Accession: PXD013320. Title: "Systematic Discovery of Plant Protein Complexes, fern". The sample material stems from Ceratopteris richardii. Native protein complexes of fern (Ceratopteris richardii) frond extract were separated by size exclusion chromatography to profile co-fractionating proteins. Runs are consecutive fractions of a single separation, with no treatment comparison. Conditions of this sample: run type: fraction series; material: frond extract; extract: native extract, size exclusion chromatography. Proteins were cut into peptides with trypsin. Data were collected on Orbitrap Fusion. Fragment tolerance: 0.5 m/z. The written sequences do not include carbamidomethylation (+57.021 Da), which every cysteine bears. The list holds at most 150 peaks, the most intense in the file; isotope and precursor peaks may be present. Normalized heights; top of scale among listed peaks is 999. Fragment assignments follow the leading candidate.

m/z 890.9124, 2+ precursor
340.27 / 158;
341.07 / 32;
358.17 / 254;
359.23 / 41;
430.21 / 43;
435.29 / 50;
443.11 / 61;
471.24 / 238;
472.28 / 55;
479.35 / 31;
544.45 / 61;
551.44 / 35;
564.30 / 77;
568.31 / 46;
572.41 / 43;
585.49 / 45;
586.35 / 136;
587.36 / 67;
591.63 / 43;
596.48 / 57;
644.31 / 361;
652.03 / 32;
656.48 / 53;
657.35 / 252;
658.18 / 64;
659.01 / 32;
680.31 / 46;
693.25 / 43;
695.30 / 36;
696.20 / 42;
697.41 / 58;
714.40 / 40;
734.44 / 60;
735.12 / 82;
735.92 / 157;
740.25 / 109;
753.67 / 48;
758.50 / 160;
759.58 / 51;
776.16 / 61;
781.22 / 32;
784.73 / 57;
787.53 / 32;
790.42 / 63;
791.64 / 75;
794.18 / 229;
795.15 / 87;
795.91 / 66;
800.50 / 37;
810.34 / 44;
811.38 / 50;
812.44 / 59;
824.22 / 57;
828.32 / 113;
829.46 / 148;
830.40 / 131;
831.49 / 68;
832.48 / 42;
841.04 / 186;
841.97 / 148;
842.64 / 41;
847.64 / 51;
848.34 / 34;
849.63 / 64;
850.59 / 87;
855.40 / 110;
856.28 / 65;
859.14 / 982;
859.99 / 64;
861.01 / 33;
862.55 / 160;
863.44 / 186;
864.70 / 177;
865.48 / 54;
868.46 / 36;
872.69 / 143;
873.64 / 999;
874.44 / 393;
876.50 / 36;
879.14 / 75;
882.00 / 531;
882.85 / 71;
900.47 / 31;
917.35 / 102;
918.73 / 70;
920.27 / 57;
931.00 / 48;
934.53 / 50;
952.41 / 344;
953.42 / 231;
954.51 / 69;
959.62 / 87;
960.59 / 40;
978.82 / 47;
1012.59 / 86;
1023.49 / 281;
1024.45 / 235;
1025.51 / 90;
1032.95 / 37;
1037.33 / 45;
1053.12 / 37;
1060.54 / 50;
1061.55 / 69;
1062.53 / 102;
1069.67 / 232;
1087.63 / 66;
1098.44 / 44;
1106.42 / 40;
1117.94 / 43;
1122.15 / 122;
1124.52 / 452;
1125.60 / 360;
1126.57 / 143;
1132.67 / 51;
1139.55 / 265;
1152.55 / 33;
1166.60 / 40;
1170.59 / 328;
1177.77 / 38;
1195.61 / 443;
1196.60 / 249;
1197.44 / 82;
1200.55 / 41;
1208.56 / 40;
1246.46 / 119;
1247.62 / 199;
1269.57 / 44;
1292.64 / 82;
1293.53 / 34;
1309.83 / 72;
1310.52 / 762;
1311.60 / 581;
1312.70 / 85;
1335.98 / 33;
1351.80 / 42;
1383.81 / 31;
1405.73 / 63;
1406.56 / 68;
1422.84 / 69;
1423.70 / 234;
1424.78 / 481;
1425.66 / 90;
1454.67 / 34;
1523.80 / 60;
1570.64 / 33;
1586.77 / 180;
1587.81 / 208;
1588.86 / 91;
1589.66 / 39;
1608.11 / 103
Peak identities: 435.29: y3 +M(ox)LR, 564.30: y4 +E, 693.25: y5 +E, 952.41: y8 +GTT, 1023.49: y9 +A, 1124.52: y10 +T, 1195.61: y11 +A, 1310.52: y12 +N(deam), 1423.70: y13 +L, 1586.77: y14 +Y, 794.18: y14^2, 862.55: y15^2 +H, 358.17: b3 +GHY, 471.24: b4 +L, 586.35: b5 +N(deam), 657.35: b6 +A, 758.50: b7 +T, 829.46: b8 +A, 934.53: y8-18, 1292.64: y12-18, 1405.73: y13-18, 340.27: b3-18, 568.31: b5-18, 740.25: b7-18, 811.38: b8-18, 812.44: b8-17, 868.46: b9-18, 1200.55: b12-17, 1060.54: a11, 882.00: p-18^2, 359.23: b3+i, 472.28: b4+i, 587.36: b5+i, 658.18: b6+i, 759.58: b7+i, 953.42: y8+i, 1125.60: y10+i, 1196.60: y11+i, 1311.60: y12+i, 1587.81: y14+i
Top hit: GHYLN(deam)ATAGTTEEM(ox)LR (prob. 99%)
Modifications: deamidation on N5 and oxidation on M14; Molecular formula: C74H117N21O28S; Monoisotopic mass: 1779.8098 Da; Precursor mass error: +0.3 ppm; Explained intensity: 41%; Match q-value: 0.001